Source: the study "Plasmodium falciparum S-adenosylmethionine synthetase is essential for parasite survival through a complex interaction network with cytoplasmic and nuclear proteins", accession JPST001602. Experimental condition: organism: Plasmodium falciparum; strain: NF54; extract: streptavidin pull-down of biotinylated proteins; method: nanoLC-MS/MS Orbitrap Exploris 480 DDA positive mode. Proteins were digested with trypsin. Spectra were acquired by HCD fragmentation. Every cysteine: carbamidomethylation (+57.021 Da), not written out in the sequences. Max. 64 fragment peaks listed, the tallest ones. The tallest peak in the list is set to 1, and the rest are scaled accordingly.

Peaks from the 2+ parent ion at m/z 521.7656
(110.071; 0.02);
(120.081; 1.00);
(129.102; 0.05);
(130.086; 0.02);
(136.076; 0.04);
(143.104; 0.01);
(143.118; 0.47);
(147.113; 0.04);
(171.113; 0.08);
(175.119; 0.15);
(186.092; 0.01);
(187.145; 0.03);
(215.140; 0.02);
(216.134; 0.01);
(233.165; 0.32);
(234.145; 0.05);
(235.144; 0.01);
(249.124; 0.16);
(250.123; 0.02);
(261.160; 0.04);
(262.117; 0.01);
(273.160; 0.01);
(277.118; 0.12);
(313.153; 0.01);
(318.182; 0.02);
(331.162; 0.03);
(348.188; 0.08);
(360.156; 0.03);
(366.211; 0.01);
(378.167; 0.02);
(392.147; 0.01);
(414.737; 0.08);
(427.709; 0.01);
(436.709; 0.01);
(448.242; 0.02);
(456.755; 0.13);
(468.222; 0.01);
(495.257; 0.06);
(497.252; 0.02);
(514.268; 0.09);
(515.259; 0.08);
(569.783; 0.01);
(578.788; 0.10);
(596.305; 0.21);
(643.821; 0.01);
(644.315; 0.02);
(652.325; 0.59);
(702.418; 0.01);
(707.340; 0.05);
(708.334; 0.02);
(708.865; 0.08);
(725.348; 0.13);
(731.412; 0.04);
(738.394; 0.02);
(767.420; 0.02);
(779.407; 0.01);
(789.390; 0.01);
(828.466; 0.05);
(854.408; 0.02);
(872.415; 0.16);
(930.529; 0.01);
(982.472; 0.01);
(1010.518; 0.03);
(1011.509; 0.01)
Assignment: GIFETFNSK - very strong, 99%
Mods: none
Chemical formula: C48H71N11O15
Matched intensity: 64%
Marked peaks:
y1 +K	147.113
y2 +S	234.145
y3 +N	348.188
y4 +F	495.257
y5 +T	596.305
y6 +E	725.348
y7 +F	872.415
y7 2+	436.709
b2 +GI	171.113
b3 +F	318.182
y1-H2O	129.102
y1-NH3	130.086
y2-H2O	216.134
y3-NH3	331.162
y6-H2O	707.340
y7-H2O	854.408
y7-H2O 2+	427.709
a2	143.118
int(IF-CO)	233.165
int(TF)	249.124
int(IF)	261.160
int(FN)	262.117
int(FE)	277.118
int(FET-H2O)	360.156
int(FET)	378.167
Imm-F	120.081